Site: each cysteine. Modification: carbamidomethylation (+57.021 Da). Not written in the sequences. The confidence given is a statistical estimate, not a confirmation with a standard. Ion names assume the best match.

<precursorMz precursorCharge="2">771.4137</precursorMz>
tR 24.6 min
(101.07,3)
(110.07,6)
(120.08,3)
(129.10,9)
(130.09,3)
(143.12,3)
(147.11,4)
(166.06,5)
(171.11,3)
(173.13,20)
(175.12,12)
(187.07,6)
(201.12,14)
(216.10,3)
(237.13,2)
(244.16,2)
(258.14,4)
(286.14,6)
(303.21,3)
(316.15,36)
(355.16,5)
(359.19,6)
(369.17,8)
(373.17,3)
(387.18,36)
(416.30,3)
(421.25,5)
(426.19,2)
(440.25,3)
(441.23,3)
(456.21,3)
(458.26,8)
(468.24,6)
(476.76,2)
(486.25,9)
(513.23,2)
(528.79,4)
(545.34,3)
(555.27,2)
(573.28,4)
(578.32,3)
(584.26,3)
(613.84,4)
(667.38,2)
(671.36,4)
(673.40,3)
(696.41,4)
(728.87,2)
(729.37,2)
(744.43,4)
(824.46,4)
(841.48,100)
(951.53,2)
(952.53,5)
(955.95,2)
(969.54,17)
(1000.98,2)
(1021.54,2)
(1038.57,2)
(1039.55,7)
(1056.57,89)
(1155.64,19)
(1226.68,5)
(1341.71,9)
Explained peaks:
y1+ +R	175.12
y2+ +K	303.21
y3+ +L	416.30
y4+ +E	545.34
y5+ +Q	673.40
y6+ +A	744.43
y7+ +P	841.48
y7++	421.25
y8+ +Q	969.54
y9+ +S	1056.57
y9++	528.79
y10+ +V	1155.64
y10++	578.32
y11+ +A	1226.68
y11++	613.84
y12+ +D	1341.71
y12++	671.36
b2+ +SL	201.12
b3+ +D	316.15
b4+ +A	387.18
b5+ +V	486.25
b6+ +S	573.28
y7-NH3+	824.46
y8-H2O+	951.53
y8-NH3++	476.76
y9-H2O+	1038.57
y9-NH3+	1039.55
b4-H2O+	369.17
b5-H2O+	468.24
b6-H2O+	555.27
a2+	173.13
a4+	359.19
a5+	458.26
int. AV-CO	143.12
int. AV	171.11
int. DA	187.07
int. SQ	216.10
int. AVS	258.14
int. DAV	286.14
int. DAVS	373.17
int. PAQE	426.19
int. PAQELK	667.38
imm. Q	101.07
Candidate peptides: {"SLDAVSQPAQELKR": "99%"}
PTMs: none; Calculated mass: 1540.8209 Da; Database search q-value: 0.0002; Precursor neutral mass: 1540.813 Da; Residues the ladder does not order: S1-L2

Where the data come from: The proteins underwent trypsin digestion. For these measurements the instrument was Q Exactive HF-X.